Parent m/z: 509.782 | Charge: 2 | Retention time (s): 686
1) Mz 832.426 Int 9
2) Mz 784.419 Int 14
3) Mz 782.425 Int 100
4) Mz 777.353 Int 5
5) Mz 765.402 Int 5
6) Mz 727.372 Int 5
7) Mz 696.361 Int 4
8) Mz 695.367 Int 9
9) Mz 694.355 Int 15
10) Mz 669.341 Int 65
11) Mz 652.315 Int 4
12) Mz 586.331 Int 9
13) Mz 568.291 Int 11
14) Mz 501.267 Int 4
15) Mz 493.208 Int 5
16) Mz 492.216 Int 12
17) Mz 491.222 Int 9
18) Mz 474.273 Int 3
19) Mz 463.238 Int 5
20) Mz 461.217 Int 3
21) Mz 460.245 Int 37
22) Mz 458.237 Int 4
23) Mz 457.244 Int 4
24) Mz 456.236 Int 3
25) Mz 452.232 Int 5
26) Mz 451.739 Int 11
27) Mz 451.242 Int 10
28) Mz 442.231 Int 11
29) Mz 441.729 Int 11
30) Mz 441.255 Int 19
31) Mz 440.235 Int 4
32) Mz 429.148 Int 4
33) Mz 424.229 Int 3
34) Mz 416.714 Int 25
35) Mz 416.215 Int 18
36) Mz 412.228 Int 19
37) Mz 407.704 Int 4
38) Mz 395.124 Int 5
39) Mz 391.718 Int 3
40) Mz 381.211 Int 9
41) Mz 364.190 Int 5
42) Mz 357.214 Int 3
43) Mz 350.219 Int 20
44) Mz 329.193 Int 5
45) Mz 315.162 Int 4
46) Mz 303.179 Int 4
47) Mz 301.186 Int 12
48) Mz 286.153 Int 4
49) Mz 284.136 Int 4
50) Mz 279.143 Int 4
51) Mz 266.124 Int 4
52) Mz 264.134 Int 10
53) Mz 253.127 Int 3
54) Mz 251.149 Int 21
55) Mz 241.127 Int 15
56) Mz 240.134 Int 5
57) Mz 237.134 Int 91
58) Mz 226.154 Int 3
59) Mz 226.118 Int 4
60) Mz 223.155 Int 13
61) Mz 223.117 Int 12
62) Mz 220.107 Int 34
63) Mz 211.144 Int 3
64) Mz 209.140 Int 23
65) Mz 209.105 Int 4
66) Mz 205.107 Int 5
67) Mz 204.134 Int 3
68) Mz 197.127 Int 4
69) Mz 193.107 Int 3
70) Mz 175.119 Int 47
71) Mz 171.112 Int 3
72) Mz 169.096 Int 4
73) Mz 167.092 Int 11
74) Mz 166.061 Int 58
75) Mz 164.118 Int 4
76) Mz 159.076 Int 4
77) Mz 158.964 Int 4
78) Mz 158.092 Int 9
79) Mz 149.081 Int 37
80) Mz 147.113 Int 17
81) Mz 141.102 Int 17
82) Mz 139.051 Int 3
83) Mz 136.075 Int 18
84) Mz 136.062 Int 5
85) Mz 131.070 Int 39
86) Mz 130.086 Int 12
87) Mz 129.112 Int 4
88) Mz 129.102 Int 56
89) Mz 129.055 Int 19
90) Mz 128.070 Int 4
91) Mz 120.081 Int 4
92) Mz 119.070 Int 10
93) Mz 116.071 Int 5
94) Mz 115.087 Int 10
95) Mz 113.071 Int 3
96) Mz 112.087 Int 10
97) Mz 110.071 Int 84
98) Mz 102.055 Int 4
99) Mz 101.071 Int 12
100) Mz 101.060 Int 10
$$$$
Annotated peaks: 101.071: Q immonium | 110.071: H immonium | 112.087: R-NH3 immonium | 129.112: R immonium | 158.092: y1-NH3 | 175.119: y1 | 209.140: a2 | 237.134: b2 | 286.153: y2-NH3 | 303.179: y2 | 350.219: b3 | 391.718: y6^2 | 440.235: y3 | 451.242: y7-H2O^2 | 451.739: y7-NH3^2 | 460.245: y7^2 | 501.267: p-NH3^2 | 568.291: y4 | 652.315: y5-NH3 | 669.341: y5 | 765.402: y6-NH3 | 782.425: y6
Peptide call: VHLTQHQR
Conf.: 99%
PTMs: none
Chemical formula: C43H71N17O12
Theoretical neutral mass: 1017.5468 Da
Residues whose order the peaks leave open: none

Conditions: Taxon: Homo sapiens. The peptide ions were fragmented by HCD.